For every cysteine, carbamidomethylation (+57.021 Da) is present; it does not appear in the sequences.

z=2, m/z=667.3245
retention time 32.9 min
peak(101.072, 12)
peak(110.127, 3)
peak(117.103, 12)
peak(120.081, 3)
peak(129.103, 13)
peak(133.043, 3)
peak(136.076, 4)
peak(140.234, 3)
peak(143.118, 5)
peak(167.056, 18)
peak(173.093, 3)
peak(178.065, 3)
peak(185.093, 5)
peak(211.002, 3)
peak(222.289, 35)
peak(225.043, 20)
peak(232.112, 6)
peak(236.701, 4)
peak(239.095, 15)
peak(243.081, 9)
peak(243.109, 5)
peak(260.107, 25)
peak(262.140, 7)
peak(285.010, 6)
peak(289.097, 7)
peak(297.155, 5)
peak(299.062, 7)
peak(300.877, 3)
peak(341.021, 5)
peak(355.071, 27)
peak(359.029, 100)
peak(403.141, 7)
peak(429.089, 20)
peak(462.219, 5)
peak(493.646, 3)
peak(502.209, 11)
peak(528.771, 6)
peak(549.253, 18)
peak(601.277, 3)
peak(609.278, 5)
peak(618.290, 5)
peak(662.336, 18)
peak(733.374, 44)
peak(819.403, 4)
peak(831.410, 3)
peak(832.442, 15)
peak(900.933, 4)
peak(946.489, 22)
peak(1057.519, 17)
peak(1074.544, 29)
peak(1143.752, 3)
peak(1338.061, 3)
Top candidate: VCQNVALSAEDK (0.99)
PTMs: only the fixed ones | Elemental formula: C54H92N16O21S | Error: +0.1 ppm | Bonds covered: 8 of 11 | Species: Homo sapiens | Measured neutral mass: 1332.634 Da | Residues the ladder does not order: V1-C2, A9-E10, D11-K12
Matched peaks: 262.140 (y(2)); 462.219 (y(4)); 549.253 (y(5)); 662.336 (y(6)); 733.374 (y(7)); 832.442 (y(8)); 946.489 (y(9)); 1074.544 (y(10)); 260.107 (b(2)); 502.209 (b(4)); 601.277 (b(5)); 129.103 (y(1)-H2O); 1057.519 (y(10)-NH3); 528.771 (y(10)-H2O++); 609.278 (y(11)-NH3++); 232.112 (a(2)); 403.141 (int CQN); 101.072 (imm Q); 133.043 (imm C(cam))

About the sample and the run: Source organism: Homo sapiens. Fragmentation: HCD.